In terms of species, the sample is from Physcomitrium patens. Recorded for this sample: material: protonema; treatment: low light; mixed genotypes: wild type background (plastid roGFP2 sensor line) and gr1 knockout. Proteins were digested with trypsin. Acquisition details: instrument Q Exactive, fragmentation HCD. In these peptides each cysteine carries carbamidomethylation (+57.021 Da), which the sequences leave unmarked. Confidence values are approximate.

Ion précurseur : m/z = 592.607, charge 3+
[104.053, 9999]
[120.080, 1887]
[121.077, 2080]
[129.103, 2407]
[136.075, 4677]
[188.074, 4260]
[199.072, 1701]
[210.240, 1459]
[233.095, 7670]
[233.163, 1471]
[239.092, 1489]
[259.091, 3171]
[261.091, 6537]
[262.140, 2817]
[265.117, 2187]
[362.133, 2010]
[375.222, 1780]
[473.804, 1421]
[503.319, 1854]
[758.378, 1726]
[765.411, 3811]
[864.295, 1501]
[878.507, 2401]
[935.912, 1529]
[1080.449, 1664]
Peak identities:
ion	m/z
y2	262.140
y3	375.222
y4	503.319
y6	765.411
y7	878.507
y12(2+)	758.378
b2	261.091
y1-H2O	129.103
a2	233.095
a3	362.133
int. EE	259.091
imm. M	104.053
imm. F	120.080
imm. Y	136.075
Top candidate: MEEYSEELFDKLDK, highly likely
Mods: none; Calculated mass: 1774.7971 Da; Matched intensity: 72%; Cleavages seen: 6 of 13; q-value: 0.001; Protein: Ferredoxin--NADP reductase, chloroplastic (LOC112272760, A0A2K1IXW5); Protein's organism: Physcomitrium patens